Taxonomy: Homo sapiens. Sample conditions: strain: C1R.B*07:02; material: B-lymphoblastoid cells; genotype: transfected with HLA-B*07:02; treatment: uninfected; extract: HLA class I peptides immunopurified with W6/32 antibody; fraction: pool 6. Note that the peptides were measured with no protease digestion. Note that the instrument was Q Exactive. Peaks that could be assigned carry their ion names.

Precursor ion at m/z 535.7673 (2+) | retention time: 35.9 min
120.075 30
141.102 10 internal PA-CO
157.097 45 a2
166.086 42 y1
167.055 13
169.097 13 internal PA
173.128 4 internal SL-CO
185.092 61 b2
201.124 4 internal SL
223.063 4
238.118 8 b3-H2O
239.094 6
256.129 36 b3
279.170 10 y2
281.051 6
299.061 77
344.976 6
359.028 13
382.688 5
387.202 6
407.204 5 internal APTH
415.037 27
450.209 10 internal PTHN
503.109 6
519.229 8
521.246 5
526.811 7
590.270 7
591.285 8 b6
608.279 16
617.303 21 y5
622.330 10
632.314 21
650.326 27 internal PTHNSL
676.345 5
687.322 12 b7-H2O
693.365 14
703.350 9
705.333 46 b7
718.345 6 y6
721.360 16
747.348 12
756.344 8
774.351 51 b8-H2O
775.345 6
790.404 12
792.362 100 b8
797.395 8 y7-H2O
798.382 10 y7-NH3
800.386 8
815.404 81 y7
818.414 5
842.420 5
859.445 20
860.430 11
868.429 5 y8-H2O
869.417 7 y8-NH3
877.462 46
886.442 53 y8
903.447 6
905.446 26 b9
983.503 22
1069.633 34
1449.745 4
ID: SPAPTHNSLF
Probability correct: 99%
Competing matches: none close
Mods: none | Formula: C48H71N13O15 | Theoretical neutral mass: 1069.5193 Da | Precursor error: +0.7 ppm | Matched intensity: 58% | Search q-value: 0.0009 | Source protein: Fatty acid synthase (FASN, P49327) | Protein positions: 2326-2335 | Measured neutral mass: 1069.520 Da | Order not fixed by the main ion series: S1-P2